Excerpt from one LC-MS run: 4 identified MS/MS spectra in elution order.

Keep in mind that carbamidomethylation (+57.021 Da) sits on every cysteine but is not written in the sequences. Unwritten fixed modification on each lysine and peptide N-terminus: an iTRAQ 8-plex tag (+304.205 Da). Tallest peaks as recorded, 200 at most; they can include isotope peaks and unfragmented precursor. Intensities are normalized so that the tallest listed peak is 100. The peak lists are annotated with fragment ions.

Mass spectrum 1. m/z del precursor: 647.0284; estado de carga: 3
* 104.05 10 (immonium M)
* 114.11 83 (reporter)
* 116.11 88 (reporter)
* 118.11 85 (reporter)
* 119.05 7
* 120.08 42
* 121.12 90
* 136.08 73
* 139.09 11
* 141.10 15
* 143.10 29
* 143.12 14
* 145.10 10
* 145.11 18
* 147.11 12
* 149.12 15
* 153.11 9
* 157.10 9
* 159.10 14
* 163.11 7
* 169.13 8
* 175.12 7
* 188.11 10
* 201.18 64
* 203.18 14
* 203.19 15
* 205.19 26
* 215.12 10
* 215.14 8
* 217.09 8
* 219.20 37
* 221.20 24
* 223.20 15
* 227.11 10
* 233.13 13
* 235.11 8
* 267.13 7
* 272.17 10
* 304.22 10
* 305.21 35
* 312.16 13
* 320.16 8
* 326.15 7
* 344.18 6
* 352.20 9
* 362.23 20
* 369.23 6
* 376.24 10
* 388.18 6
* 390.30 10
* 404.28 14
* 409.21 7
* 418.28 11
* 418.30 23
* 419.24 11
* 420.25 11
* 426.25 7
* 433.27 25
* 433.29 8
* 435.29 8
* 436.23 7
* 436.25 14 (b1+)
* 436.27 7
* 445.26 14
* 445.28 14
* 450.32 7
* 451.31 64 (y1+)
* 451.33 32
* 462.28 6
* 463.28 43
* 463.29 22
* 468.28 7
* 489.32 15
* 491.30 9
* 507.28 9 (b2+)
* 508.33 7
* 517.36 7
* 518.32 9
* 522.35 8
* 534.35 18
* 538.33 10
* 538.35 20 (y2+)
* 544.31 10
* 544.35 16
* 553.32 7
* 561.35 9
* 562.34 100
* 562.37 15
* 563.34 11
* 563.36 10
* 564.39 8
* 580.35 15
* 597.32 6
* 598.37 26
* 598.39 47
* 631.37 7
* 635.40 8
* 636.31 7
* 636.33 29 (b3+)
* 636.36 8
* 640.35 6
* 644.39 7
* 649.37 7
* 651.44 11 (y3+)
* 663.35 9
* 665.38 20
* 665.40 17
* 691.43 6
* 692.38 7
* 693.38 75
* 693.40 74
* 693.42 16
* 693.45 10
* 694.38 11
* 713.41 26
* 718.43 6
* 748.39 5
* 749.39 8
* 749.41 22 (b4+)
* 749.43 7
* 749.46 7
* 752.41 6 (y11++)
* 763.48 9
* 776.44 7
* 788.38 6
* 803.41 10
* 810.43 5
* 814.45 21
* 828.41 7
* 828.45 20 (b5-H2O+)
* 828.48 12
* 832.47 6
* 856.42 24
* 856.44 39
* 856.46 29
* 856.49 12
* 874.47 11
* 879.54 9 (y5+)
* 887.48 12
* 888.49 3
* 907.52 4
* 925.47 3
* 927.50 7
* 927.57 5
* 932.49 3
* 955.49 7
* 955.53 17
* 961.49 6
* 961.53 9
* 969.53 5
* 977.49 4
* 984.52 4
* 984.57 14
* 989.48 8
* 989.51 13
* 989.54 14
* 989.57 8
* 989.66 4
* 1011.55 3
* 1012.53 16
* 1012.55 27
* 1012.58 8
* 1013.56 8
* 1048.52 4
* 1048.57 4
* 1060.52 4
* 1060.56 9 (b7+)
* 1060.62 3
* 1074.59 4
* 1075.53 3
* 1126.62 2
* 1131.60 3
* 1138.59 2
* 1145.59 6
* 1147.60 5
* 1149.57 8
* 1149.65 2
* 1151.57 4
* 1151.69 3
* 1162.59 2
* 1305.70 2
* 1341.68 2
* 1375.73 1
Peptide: MAELPVDPMLSK (prob. 90%)

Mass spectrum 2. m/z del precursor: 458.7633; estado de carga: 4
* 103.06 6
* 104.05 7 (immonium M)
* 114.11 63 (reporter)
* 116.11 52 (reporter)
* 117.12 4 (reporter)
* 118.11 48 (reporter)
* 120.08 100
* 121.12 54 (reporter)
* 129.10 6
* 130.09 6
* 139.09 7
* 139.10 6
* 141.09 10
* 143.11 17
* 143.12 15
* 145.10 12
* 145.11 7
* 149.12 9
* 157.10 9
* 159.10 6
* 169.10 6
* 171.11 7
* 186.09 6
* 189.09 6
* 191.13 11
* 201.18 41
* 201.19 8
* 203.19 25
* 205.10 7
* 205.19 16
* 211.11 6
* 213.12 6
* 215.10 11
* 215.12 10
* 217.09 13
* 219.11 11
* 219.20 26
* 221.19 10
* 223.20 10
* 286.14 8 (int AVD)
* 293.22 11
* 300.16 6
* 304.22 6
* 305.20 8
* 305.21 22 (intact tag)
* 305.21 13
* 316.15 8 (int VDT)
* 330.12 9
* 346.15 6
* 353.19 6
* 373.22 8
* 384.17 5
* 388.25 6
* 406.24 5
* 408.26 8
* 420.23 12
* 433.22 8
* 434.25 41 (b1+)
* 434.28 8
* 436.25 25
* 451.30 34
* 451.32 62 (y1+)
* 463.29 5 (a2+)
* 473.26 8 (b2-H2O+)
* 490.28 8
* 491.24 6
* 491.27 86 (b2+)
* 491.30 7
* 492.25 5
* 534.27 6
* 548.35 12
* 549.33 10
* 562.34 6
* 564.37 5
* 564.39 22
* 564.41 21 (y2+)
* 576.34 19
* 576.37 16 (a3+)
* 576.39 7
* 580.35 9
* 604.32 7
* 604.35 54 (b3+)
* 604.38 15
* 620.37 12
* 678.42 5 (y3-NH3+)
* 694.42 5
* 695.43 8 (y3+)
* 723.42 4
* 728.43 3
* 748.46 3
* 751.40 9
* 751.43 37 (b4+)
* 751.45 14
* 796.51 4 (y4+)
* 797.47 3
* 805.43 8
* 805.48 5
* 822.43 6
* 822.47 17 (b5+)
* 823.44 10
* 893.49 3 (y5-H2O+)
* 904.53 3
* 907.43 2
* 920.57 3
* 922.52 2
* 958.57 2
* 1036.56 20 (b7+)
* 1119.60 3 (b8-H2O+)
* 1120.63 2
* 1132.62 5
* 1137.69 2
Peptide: EGIFAVDTMLK (prob. 99%)

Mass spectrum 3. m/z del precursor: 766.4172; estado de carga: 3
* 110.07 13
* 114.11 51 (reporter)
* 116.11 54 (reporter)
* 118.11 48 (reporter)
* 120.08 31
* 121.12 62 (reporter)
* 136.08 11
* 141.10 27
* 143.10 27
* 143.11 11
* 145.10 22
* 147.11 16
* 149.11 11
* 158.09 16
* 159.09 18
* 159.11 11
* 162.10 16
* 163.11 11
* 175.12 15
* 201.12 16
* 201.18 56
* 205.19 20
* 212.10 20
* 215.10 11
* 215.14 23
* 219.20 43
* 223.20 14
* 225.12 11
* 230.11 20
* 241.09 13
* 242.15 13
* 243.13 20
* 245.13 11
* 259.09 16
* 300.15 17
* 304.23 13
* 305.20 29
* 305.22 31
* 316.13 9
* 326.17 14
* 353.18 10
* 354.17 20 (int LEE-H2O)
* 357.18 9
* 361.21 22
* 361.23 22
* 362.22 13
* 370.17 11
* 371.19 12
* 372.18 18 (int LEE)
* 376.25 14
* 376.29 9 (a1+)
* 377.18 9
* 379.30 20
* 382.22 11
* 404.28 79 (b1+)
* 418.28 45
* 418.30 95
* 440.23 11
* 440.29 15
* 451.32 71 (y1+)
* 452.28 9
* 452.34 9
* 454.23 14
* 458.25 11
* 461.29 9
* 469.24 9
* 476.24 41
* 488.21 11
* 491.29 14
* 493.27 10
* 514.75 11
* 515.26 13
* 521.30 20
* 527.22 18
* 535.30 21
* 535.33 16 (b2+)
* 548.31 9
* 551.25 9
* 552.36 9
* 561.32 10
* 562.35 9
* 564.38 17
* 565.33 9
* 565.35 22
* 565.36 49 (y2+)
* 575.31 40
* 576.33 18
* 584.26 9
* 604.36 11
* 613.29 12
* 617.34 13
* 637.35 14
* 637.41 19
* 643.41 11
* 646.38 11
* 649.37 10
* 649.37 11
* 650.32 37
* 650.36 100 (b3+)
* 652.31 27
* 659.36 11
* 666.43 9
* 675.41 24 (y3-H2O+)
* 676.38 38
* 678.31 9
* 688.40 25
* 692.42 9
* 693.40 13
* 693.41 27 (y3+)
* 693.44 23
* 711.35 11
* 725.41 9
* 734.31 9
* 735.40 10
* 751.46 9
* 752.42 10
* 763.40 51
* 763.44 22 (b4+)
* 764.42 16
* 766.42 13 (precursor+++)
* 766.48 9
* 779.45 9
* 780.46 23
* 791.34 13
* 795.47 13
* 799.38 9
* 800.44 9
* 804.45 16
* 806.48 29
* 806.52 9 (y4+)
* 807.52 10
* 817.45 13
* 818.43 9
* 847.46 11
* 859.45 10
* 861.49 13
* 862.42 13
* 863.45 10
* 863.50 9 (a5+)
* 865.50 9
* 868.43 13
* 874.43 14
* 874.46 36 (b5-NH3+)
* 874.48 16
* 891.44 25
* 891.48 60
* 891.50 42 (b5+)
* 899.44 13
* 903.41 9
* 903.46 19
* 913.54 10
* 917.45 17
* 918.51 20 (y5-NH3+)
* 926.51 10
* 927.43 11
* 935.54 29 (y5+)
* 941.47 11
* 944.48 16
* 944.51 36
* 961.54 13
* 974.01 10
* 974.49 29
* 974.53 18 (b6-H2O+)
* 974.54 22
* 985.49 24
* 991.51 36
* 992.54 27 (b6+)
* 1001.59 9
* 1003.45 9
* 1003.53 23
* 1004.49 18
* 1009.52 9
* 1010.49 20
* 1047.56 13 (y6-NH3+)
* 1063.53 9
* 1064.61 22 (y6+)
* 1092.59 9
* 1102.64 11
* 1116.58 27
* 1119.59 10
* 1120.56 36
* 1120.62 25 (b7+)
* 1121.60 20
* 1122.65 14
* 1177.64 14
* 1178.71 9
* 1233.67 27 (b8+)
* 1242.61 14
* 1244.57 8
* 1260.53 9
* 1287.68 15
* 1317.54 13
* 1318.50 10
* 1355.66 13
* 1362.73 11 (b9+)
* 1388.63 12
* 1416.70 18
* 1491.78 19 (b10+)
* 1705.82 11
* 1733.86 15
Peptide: VMDLQTQLEELQNK (prob. 99%)

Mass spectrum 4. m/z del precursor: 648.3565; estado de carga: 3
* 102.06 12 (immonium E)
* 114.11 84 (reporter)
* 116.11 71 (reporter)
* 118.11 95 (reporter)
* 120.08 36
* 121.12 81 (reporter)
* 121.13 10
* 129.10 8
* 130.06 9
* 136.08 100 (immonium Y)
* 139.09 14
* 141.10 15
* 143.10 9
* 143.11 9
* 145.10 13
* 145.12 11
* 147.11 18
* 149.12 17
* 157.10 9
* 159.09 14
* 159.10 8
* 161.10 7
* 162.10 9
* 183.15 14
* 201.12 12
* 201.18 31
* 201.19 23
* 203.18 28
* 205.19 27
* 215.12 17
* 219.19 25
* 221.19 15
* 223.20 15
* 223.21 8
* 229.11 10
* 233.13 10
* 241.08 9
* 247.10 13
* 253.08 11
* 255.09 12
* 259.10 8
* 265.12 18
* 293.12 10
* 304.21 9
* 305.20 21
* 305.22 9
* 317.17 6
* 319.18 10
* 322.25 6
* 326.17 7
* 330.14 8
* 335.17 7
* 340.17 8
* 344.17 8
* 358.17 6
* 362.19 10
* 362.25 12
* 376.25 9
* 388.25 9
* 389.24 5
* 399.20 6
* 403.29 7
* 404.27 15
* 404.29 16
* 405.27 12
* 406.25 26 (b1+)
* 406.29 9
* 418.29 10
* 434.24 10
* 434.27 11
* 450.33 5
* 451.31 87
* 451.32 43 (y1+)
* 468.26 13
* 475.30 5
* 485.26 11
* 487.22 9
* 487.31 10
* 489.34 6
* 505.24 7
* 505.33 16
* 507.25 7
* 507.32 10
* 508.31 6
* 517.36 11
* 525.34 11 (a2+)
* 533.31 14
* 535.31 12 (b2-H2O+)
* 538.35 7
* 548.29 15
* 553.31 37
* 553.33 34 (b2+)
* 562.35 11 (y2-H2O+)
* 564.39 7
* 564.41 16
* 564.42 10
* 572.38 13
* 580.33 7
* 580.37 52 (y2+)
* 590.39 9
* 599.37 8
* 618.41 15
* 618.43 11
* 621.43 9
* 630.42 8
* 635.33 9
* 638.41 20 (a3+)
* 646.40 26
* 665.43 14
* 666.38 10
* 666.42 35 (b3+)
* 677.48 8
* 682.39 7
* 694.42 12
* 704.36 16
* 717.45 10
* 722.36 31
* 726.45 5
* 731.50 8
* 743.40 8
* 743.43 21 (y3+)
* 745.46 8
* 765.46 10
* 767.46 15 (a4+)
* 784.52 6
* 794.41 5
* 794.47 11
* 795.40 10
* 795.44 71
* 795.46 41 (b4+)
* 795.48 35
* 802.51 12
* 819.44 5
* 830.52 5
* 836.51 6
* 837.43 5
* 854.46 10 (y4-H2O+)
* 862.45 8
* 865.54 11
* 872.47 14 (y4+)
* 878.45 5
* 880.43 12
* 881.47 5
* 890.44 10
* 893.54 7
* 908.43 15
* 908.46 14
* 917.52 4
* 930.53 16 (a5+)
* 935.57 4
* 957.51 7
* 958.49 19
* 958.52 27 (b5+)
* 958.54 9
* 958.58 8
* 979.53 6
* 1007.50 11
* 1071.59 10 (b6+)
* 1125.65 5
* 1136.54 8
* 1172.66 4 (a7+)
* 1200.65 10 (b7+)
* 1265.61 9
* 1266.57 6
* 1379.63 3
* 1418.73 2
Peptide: TFLEYLEYEK (prob. 99%)

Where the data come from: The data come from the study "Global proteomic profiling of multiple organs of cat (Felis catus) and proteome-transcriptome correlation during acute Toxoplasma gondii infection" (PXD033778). Source organism: Felis catus. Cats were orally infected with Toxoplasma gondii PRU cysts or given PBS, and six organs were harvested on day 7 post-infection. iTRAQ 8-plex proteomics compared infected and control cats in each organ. Experimental condition: time: 7 days post-infection. The proteins underwent trypsin digestion. Instrument = TripleTOF 5600.